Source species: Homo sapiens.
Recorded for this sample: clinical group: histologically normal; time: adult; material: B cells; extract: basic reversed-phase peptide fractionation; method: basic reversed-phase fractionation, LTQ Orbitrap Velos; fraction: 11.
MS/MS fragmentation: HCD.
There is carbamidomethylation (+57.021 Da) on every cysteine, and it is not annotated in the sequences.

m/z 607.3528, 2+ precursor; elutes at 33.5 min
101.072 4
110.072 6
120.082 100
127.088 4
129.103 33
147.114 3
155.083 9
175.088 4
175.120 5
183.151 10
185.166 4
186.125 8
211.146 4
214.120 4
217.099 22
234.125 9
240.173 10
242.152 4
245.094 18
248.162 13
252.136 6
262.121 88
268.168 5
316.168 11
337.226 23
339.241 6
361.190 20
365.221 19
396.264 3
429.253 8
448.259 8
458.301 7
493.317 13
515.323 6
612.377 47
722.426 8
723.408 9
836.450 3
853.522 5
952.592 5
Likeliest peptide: FNVIQPGPIKT
Match confidence: 0.99
Runners-up: none
Mods: none | Molecular formula: C57H92N14O15 | Calculated mass: 1212.6867 Da | Bonds covered: 6 of 10
Fragment matches:
immonium F: 120.08
b2: 262.12
y6: 612.38
b3: 361.19
internal PGPI: 365.22
b2-NH3: 245.09
internal PGPIK: 493.32
y2: 248.16
internal PI-CO: 183.15
y7-NH3: 723.41
internal PG: 155.08
a2: 234.13
y7-H2O: 722.43
internal NV-CO: 186.13
y4: 458.30
internal PIK: 339.24
y5: 515.32
internal PGP: 252.14
y8: 853.52
y9: 952.59
internal GPI: 268.17
internal IQ: 242.15
internal PI: 211.15
internal NV: 214.12
immonium Q: 101.07
internal PG-CO: 127.09
internal GPIK: 396.26